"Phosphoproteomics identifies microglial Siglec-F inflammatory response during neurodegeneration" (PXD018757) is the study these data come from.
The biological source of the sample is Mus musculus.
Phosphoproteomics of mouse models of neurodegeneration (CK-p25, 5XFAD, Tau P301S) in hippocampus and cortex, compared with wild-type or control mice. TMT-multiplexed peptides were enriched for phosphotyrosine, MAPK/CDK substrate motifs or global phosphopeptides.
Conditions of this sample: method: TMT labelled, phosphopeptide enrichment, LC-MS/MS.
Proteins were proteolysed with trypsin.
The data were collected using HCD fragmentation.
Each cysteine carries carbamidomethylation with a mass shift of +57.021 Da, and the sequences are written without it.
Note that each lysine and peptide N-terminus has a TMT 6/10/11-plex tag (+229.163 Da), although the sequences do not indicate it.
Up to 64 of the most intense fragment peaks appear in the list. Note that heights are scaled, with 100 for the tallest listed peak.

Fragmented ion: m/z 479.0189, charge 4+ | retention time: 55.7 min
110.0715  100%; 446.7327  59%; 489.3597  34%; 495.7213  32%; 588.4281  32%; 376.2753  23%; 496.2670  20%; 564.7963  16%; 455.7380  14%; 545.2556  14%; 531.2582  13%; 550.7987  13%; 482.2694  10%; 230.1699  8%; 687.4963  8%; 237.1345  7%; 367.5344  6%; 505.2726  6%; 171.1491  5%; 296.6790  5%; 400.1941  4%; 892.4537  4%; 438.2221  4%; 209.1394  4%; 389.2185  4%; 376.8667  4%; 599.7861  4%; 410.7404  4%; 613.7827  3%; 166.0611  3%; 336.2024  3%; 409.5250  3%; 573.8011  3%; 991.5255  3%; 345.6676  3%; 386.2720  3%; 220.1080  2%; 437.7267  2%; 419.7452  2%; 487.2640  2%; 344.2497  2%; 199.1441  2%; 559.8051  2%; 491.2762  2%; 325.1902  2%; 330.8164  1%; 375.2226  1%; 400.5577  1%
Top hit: RHS[Phospho]GQDVHVVLK
ID confidence: 99%
PTMs: phosphorylation on S3
Molecular formula: C75[13C]8H140N23[15N]2O24P
Calculated monoisotopic mass: 1912.0450 Da
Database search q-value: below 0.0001
Source protein: NSFL1 cofactor p47 (Nsfl1c, Q9CZ44)
Residues: 174-185
Residues the ladder does not order: H2-S3, G4-D6
Annotation:
imm H	110.0715
VV-CO internal	171.1491
VV internal	199.1441
VH-CO internal	209.1394
tag ion	230.1699
VH internal	237.1345
b3-H3PO4 2+	296.6790
b4-H3PO4 2+	325.1902
b6 3+	330.8164
VHV internal	336.2024
y4 2+	344.2497
b3 2+	345.6676
y1	376.2753
b1	386.2720
b5-H3PO4 2+	389.2185
b8 3+	409.5250
b6-H3PO4 2+	446.7327
y2	489.3597
b6 2+	495.7213
b7-H3PO4 2+	496.2670
b7 2+	545.2556
b8-H3PO4 2+	564.7963
y3	588.4281
b8 2+	613.7827
y4	687.4963
b6-H3PO4	892.4537
b7-H3PO4	991.5255